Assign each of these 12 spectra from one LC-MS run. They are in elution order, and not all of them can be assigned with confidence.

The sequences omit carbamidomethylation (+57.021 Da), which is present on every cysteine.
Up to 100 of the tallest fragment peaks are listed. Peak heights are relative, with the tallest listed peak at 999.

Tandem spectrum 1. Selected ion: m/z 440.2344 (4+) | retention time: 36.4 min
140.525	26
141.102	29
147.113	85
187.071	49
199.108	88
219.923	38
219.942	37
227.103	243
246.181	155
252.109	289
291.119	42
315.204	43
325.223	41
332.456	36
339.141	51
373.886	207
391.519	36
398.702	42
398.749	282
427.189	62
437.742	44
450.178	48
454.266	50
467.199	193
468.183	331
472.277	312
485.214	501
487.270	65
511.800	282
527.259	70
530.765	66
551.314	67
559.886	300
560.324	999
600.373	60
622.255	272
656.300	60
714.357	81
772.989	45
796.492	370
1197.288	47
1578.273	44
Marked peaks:
* 147.113 = y1 +K
* 246.181 = y2 +V
* 472.277 = y4 +PE
* 600.373 = y5 +K
* 796.492 = y7 +PV
* 398.749 = y7(2+)
* 511.800 = y9(2+) +PE
* 560.324 = y10(2+) +P
* 373.886 = y10(3+)
* 252.109 = b2 +HN
* 339.141 = b3 +S
* 468.183 = b4 +E
* 454.266 = y4-H2O
* 551.314 = y10-H2O(2+)
* 450.178 = b4-H2O
* 622.255 = b5-NH3
* 199.108 = internal PE-CO
* 227.103 = internal PE
* 325.223 = internal PVK
Rank 1: HNSEK[+43.0058]PPEPVKPEVK
Match confidence: very likely
Next best: [+43.0058]-HNSEKPPEPVKPEVK (long shot)
The doubt is over which residue is modified.
Modified residues: carbamylation on K5
Intensity explained: 68%
Protein: Cysteine and histidine-rich domain-containing protein 1 (CHORDC1, Q9UHD1)
Neutral mass: 1756.908 Da

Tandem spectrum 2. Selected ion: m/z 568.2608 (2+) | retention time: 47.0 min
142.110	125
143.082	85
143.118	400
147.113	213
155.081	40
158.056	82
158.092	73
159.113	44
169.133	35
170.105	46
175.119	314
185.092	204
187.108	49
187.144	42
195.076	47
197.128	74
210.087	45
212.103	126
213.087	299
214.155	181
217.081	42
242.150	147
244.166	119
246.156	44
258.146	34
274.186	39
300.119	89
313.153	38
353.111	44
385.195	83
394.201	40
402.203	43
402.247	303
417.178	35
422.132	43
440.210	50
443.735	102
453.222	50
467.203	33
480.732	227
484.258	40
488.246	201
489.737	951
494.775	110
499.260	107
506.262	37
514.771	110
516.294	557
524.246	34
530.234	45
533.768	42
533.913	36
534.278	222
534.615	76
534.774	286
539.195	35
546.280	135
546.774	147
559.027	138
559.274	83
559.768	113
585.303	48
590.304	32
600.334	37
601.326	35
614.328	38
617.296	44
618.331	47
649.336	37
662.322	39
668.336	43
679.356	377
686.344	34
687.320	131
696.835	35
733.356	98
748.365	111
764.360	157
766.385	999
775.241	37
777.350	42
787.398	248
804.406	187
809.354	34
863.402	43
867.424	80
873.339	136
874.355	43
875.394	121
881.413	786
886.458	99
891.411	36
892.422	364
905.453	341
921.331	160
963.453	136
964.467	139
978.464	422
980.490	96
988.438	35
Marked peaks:
* 175.119 = y1 +R
* 274.186 = y2 +V
* 402.247 = y4 +GA
* 516.294 = y5 +N
* 679.356 = y6 +Y
* 766.385 = y7 +S
* 881.413 = y8 +D
* 978.464 = y9 +P
* 489.737 = y9(2+)
* 158.056 = b1 +[+43.0058]-N
* 158.092 = y1-NH3
* 499.260 = y5-NH3
* 662.322 = y6-NH3
* 863.402 = y8-H2O
* 480.732 = y9-H2O(2+)
* 353.111 = b3-NH3
* 185.092 = internal PD-CO
* 213.087 = internal PD
* 300.119 = internal PDS
Rank 1: [+43.0058]-NPDSYNGAVR
Match confidence: near certain
Next best: none
Modified residues: carbamylation on the N-terminus
Intensity explained: 44%
Protein: NudC domain-containing protein 3 (NUDCD3, Q8IVD9)
Neutral mass: 1134.507 Da

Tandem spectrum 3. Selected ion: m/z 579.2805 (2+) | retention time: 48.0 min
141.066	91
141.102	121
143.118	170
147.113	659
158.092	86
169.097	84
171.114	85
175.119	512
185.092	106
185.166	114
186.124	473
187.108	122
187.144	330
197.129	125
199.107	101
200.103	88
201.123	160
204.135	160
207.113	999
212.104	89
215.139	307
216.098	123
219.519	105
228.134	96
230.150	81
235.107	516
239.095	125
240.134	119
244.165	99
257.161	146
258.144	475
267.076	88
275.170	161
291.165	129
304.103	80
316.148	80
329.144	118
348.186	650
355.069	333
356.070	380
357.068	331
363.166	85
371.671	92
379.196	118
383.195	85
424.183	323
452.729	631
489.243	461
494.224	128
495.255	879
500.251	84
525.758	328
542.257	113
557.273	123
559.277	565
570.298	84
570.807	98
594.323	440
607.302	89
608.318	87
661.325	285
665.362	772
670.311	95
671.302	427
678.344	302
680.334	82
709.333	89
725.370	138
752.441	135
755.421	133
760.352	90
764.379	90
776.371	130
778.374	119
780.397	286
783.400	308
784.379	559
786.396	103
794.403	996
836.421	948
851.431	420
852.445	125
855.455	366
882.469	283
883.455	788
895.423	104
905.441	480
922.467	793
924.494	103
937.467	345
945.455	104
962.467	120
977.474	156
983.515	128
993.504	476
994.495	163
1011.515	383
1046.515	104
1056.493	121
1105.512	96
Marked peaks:
* 147.113 = y1 +K
* 204.135 = y2 +G
* 291.165 = y3 +S
* 348.186 = y4 +G
* 495.255 = y5 +F
* 594.323 = y6 +V
* 665.362 = y7 +A
* 794.403 = y8 +E
* 922.467 = y9 +Q
* 993.504 = y10 +A
* 235.107 = b2 +YA
* 363.166 = b3 +Q
* 186.124 = y2-H2O
* 187.108 = y2-NH3
* 905.441 = y9-NH3
* 452.729 = y9-H2O(2+)
* 207.113 = a2
* 329.144 = internal AQE
Rank 1: YAQEAVFGSGK as its M+1 isotope
Match confidence: very likely
Next best: none
Modified residues: none
Intensity explained: 36%
Protein: E3 ubiquitin-protein ligase RNF216 (RNF216, Q9NWF9)
Neutral mass: 1156.546 Da (M+1 peak)

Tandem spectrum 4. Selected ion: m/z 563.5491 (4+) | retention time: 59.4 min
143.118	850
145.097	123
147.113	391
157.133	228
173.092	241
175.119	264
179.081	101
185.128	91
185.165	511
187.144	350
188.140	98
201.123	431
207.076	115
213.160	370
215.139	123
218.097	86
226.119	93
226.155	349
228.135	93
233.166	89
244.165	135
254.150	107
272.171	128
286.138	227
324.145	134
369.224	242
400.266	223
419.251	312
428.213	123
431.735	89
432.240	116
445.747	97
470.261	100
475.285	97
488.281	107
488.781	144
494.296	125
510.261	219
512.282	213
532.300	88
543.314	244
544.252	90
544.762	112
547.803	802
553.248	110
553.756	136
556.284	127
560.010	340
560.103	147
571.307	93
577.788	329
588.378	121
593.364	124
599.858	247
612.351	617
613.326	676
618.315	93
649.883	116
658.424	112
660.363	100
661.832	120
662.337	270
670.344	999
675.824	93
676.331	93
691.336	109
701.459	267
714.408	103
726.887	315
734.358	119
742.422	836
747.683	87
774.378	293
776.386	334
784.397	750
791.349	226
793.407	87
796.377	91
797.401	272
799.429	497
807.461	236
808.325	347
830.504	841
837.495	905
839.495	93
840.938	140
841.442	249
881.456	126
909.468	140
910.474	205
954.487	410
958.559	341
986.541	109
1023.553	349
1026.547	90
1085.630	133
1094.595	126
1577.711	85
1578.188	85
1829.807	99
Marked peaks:
* 147.113 = y1 +K
* 244.165 = y2 +P
* 400.266 = y3 +R
* 612.351 = y5 +PD
* 837.495 = y7 +PK
* 419.251 = y7(2+)
* 1023.553 = y9 +GE
* 512.282 = y9(2+)
* 1094.595 = y10 +A
* 547.803 = y10(2+)
* 613.326 = y11(2+) +M
* 670.344 = y12(2+) +N
* 726.887 = y13(2+) +I
* 784.397 = y14(2+) +D
* 840.938 = y15(2+) +L
* 213.160 = b2 +VL
* 470.261 = b5 +AGQ[+0.9840]
* 571.307 = b6 +T
* 799.429 = b8 +LD
* 1026.547 = b10 +IN
* 226.155 = y2-H2O
* 661.832 = y12-NH3(2+)
* 185.165 = a2
* 543.314 = a6
* 841.442 = y15(2+) isotope
Rank 1: VLAGQ[+0.9840]TLDINMAGEPKPDRPK
Match confidence: near certain
Next best: none
Modified residues: deamidation on Q5
Intensity explained: 40%
Protein: RNA-binding protein Raly (RALY, Q9UKM9)
Neutral mass: 2250.167 Da

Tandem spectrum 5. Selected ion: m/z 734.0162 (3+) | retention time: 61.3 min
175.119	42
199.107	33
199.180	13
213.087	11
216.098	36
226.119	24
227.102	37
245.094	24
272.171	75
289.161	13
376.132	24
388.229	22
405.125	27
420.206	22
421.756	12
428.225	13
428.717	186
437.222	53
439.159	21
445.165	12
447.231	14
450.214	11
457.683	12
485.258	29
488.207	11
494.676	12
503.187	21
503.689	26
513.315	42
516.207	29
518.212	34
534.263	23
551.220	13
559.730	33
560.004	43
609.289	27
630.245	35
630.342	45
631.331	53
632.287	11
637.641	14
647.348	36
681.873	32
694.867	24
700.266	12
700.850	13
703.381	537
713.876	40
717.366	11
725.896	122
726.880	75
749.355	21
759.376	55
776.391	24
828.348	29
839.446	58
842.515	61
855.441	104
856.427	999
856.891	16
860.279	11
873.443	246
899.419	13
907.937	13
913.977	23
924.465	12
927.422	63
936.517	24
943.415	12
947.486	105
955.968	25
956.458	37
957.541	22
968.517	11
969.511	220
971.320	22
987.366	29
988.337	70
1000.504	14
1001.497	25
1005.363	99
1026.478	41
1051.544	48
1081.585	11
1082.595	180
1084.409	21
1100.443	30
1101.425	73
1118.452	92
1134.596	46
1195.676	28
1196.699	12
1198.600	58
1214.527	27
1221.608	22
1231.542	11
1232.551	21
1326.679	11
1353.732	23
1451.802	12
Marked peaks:
* 175.119 = y1 +R
* 289.161 = y2 +N
* 388.229 = y3 +V
* 759.376 = y6 +Q[+0.9840]NQ
* 856.427 = y7 +P
* 428.717 = y7(2+)
* 969.511 = y8 +I
* 485.258 = y8(2+)
* 1082.595 = y9 +I
* 1195.676 = y10 +I
* 216.098 = b2 +NT
* 445.165 = b4 +ND
* 516.207 = b5 +A
* 630.245 = b6 +N
* 1005.363 = b9 +SCQ
* 1118.452 = b10 +I
* 1231.542 = b11 +I
* 420.206 = y7-NH3(2+)
* 860.279 = b8-NH3
* 987.366 = b9-H2O
* 988.337 = b9-NH3
* 1100.443 = b10-H2O
* 1101.425 = b10-NH3
* 488.207 = a5
* 199.107 = internal PQ[+0.9840]-CO
* 227.102 = internal PQ[+0.9840]
Rank 1: NTNDANSCQIIIPQ[+0.9840]NQVNR
Match confidence: very likely
Next best: NTNDANSCQIIIPQNQ[+0.9840]VNR (long shot); NTNDANSCQIIIPQN[+0.9840]QVNR (long shot)
The doubt is over which residue is modified.
Modified residues: deamidation on Q14
Intensity explained: 45%
Neutral mass: 2199.027 Da

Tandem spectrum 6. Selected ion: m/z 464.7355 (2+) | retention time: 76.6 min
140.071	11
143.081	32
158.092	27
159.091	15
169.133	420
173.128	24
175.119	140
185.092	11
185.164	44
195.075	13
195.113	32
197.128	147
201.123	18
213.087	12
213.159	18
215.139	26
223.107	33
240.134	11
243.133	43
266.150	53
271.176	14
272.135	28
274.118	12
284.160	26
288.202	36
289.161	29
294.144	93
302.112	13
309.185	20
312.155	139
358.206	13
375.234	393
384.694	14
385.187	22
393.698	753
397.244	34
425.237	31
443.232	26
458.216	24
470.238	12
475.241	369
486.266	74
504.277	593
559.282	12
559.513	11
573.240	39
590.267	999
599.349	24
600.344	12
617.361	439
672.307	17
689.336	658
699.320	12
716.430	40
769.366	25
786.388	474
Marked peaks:
* 175.119 = y1 +R
* 289.161 = y2 +N
* 475.241 = y3 +W
* 590.267 = y4 +D
* 689.336 = y5 +V
* 786.388 = y6 +P
* 393.698 = y6(2+)
* 143.081 = b1 +[+43.0058]-V
* 240.134 = b2 +P
* 158.092 = y1-NH3
* 272.135 = y2-NH3
* 458.216 = y3-NH3
* 573.240 = y4-NH3
* 672.307 = y5-NH3
* 769.366 = y6-NH3
* 384.694 = y6-H2O(2+)
* 385.187 = y6-NH3(2+)
* 169.133 = internal PV-CO
* 197.128 = internal PV
* 274.118 = internal DW-CO
* 302.112 = internal DW
* 312.155 = internal PVD
* 159.091 = imm W
Rank 1: [+43.0058]-VPVDWNR
Match confidence: near certain
Next best: none
Modified residues: carbamylation on the N-terminus
Intensity explained: 66%
Protein: Plastin-2 (LCP1, P13796)
Neutral mass: 927.456 Da

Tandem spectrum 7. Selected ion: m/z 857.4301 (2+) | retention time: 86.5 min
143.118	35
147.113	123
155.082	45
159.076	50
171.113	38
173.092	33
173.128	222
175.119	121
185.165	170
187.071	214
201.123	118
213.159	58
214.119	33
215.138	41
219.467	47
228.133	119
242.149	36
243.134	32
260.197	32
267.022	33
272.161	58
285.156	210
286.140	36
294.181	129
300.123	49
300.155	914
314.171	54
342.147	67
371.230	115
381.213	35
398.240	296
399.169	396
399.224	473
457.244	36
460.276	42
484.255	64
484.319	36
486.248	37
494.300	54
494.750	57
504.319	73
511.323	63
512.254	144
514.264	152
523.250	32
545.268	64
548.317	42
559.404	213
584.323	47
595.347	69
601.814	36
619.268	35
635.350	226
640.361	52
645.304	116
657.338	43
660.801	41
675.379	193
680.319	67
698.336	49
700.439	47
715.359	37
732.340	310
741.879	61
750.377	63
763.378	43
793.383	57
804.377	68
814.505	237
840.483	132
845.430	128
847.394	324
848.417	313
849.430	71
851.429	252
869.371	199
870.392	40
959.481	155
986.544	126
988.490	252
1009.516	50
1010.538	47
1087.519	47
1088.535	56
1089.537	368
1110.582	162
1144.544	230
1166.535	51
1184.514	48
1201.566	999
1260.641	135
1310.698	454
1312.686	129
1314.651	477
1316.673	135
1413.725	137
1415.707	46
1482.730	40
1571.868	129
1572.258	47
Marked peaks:
* 147.113 = y1 +K
* 294.181 = y2 +F
* 457.244 = y3 +Y
* 514.264 = y4 +G
* 645.304 = y5 +M
* 732.340 = y6 +S
* 845.430 = y7 +I
* 1087.519 = y9 +QN
* 1144.544 = y10 +G
* 1201.566 = y11 +G
* 1314.651 = y12 +I
* 1413.725 = y13 +V
* 187.071 = b2 +GE
* 300.155 = b3 +I
* 399.224 = b4 +V
* 381.213 = b4-H2O
* 494.300 = b5-H2O
* 851.429 = b9-NH3
* 159.076 = a2
* 272.161 = a3
* 371.230 = a4
* 848.417 = parent-NH3(2+)
* 143.118 = internal IG-CO
* 171.113 = internal IG
* 173.128 = internal IS-CO
* 185.165 = internal IV-CO
* 201.123 = internal IS
* 213.159 = internal IV
* 215.138 = internal EI-CO
* 228.133 = internal NI
* 243.134 = internal EI
Rank 1: GEIVIGGQNISMGYFK as its M+1 isotope
Match confidence: very likely
Next best: none
Modified residues: none
Intensity explained: 47%
Protein: Long-chain-fatty-acid--CoA ligase 4 (ACSL4, O60488)
Neutral mass: 1712.846 Da (M+1 peak)

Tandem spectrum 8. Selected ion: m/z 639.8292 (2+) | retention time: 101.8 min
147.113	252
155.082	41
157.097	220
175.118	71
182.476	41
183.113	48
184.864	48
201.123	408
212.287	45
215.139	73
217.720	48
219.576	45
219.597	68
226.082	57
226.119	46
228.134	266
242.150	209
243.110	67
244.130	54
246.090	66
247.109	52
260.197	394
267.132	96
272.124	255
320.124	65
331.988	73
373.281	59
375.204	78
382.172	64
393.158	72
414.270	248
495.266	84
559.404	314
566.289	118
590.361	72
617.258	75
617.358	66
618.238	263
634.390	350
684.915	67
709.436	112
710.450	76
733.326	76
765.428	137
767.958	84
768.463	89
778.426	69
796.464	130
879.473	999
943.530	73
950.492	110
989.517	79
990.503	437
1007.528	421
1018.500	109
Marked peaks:
* 147.113 = y1 +K
* 260.197 = y2 +L
* 373.281 = y3 +L
* 634.390 = y5 +NF
* 765.428 = y6 +M
* 879.473 = y7 +N
* 1007.528 = y8 +Q
* 272.124 = b2 +[+43.0058]-DI
* 617.358 = y5-NH3
* 990.503 = y8-NH3
* 382.172 = b3-H2O
* 244.130 = a2
* 242.150 = internal IQ
* 243.110 = internal QN
* 246.090 = internal NM
* 375.204 = internal NFL
* 393.158 = internal MNF
Rank 1: [+43.0058]-DIQNMNFLLK
Match confidence: near certain
Next best: none
Modified residues: carbamylation on the N-terminus
Intensity explained: 50%
Protein: Kinectin (KTN1, Q86UP2)
Neutral mass: 1277.644 Da

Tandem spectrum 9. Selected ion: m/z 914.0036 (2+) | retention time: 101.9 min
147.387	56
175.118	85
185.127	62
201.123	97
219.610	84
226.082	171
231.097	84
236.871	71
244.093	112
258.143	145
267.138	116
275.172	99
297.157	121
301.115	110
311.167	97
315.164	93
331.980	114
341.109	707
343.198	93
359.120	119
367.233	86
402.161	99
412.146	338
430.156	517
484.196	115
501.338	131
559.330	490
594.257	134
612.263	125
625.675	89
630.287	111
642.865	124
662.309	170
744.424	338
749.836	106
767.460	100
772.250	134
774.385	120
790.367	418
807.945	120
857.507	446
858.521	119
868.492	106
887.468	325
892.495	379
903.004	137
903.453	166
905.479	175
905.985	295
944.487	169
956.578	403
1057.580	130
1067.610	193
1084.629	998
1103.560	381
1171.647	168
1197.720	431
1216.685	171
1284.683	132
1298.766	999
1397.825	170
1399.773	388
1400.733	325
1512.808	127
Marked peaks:
* 275.172 = y2 +QK
* 501.338 = y4 +LI
* 744.424 = y6 +NQ[+0.9840]
* 857.507 = y7 +L
* 956.578 = y8 +V
* 1084.629 = y9 +Q
* 1197.720 = y10 +I
* 1298.766 = y11 +T
* 1397.825 = y12 +V
* 244.093 = b2 +EN
* 359.120 = b3 +D
* 430.156 = b4 +A
* 258.143 = y2-NH3
* 1067.610 = y9-NH3
* 226.082 = b2-H2O
* 341.109 = b3-H2O
* 412.146 = b4-H2O
* 612.263 = b6-H2O
* 402.161 = a4
* 905.479 = parent-NH3(2+)
* 201.123 = internal VT
* 301.115 = internal NDA
* 343.198 = internal TIQ
* 905.985 = parent-NH3(2+) isotope
Rank 1: ENDAVTIQVLNQ[+0.9840]LIQK
Match confidence: toss-up
Next best: ENDAVTIQVLN[+0.9840]QLIQK (toss-up)
The doubt is over which residue is modified.
Protein: Vacuolar protein sorting-associated protein 35 (VPS35, Q96QK1)
Neutral mass: 1825.993 Da

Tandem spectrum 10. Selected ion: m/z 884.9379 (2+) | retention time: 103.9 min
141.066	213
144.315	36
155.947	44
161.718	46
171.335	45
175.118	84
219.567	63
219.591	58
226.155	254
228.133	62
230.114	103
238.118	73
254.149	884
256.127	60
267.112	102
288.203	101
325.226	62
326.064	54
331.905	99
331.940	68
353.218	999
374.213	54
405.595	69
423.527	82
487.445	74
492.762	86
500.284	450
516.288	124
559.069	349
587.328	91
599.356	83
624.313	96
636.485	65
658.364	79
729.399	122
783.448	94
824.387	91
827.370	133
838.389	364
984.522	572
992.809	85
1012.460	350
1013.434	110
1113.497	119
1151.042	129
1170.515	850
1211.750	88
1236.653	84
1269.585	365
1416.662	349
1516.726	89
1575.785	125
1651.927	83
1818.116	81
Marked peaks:
* 175.118 = y1 +R
* 288.203 = y2 +L
* 827.370 = y6
* 1012.460 = y8 +GQ
* 1113.497 = y9 +T
* 1170.515 = y10 +G
* 1269.585 = y11 +V
* 1416.662 = y12 +F
* 141.066 = b1 +[+43.0058]-P
* 254.149 = b2 +I
* 353.218 = b3 +V
* 500.284 = b4 +F
* 599.356 = b5 +V
* 226.155 = a2
* 325.226 = a3
* 230.114 = internal QT
Rank 1: [+43.0058]-PIVFVGTGQTYCDLR
Match confidence: near certain
Next best: none
Modified residues: carbamylation on the N-terminus
Intensity explained: 57%
Protein: Signal recognition particle receptor subunit alpha (SRPRA, P08240)
Neutral mass: 1767.861 Da

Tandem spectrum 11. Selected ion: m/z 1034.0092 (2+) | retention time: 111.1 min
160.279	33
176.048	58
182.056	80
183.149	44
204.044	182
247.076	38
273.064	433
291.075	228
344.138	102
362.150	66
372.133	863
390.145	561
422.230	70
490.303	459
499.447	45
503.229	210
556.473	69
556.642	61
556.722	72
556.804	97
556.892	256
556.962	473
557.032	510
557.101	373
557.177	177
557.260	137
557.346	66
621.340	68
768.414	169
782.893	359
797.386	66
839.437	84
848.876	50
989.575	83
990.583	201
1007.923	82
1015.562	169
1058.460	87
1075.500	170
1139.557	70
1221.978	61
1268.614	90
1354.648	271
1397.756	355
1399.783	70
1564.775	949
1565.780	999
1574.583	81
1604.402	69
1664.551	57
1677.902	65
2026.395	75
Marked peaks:
* 490.303 = y4
* 621.340 = y5 +M
* 768.414 = y6 +F
* 1139.557 = y9 +NQE
* 1354.648 = y11 +SQ
* 1564.775 = y13 +PL
* 782.893 = y13(2+)
* 839.437 = y14(2+) +L
* 204.044 = b1 +[+43.0058]-C
* 291.075 = b2 +S
* 390.145 = b3 +V
* 503.229 = b4 +L
* 273.064 = b2-H2O
* 372.133 = b3-H2O
* 176.048 = a1
* 362.150 = a3
* 1565.780 = y13 isotope
Rank 1: [+43.0058]-CSVLPLSQNQEFMPFVK
Match confidence: near certain
Next best: none
Modified residues: carbamylation on the N-terminus
Intensity explained: 57%
Protein: Glycine--tRNA ligase (GARS1, P41250)
Neutral mass: 2066.004 Da

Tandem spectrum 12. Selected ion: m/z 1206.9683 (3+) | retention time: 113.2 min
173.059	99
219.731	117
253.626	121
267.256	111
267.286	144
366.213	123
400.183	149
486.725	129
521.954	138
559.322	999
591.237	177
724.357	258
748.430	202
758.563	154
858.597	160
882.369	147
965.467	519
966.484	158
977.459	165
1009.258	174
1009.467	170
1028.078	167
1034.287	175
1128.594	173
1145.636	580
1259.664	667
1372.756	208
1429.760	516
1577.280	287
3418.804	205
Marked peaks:
* 748.430 = y7
* 1145.636 = y11
* 1259.664 = y12 +N
* 1372.756 = y13 +I
* 1429.760 = y14 +G
* 591.237 = b5
* 965.467 = b8 +FKV
* 1128.594 = y11-NH3
* 400.183 = internal NDGI
Rank 1: [+43.0058]-FAAEEFKVPAATSAIITNDGIGINPAQTAGNVFLK
Match confidence: toss-up
Next best: none
Neutral mass: 3617.883 Da

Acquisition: The sample originates from Homo sapiens. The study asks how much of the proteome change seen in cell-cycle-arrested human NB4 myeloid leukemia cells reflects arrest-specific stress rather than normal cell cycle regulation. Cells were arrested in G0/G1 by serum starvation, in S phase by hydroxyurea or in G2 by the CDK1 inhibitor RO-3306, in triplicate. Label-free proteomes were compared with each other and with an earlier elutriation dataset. The sample: strain: NB4; material: cells; medium: RPMI-1640; method: label-free nanoLC-MS/MS, Q Exactive, Top10 HCD. Enzyme: trypsin. MS2 fragmentation method: HCD.